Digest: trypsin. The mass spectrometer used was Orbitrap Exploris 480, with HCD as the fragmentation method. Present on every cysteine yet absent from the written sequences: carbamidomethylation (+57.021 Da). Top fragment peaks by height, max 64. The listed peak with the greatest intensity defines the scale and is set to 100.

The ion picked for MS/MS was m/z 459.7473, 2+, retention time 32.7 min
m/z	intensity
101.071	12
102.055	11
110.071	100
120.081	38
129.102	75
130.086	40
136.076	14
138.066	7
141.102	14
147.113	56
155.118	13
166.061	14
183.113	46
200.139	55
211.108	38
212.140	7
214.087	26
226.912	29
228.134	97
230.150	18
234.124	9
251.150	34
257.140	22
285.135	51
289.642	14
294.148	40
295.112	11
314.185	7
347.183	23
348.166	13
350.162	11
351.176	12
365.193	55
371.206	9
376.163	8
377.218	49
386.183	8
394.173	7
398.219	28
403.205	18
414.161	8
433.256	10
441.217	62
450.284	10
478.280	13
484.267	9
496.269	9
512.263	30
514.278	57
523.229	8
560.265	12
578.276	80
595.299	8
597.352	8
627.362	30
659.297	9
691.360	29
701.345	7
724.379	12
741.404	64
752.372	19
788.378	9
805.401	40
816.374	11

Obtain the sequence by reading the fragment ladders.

The precursor has m/z 459.7473 and charge 2+, which gives a neutral mass of 917.480 Da.

y series read C-terminus first; origin at water plus a proton (19.018):
y1 147.113: +128.095 = K
y2 294.148: +147.035 = M(+15.99)
y3 441.217: +147.069 = F
y4 578.276: +137.059 = H
y5 691.360: +113.084 = L/I
y6 805.401: +114.041 = N
MH+ minus the last y ion: 113.09 = L/I

b ions: N-terminus first, starting mass one proton (1.007):
b2 228.134: +227.127 = maybe A + R, or L/I + N, or Q + V; order not shown
b4 478.280: +250.146 = maybe H + L/I; order not shown
Gap from the last b ion to MH+ - H2O: 422.20 = an unresolved gap

The match is the peptide INIHFM[Oxidation]K. Its calculated mass is 917.479 Da. Note that the steps do not separate L from I.

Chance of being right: 0.99
Fragment ions: H immonium = 110.071, b2 = 228.134, y4 = 578.276, y1-H2O = 129.102, y6-CH4SO = 741.404, y3 = 441.217, y4-CH4SO = 514.278, y1 = 147.113, a2 = 200.139, internal NIH = 365.193, internal HF = 285.135, y3-CH4SO = 377.218, y6 = 805.401, y2 = 294.148, y1-NH3 = 130.086, F immonium = 120.081, b2-NH3 = 211.108, internal IH = 251.150, internal NIHF = 512.263, y5-CH4SO = 627.362, y5 = 691.360, internal IHF = 398.219, internal HF-CO = 257.140, y6++ = 403.205, y2-CH4SO = 230.150, y4++ = 289.642, b4 = 478.280, y4-H2O = 560.265, internal FM[Oxidation] = 295.112, a4 = 450.284, y6-NH3 = 788.378, y6-CH4SO++ = 371.206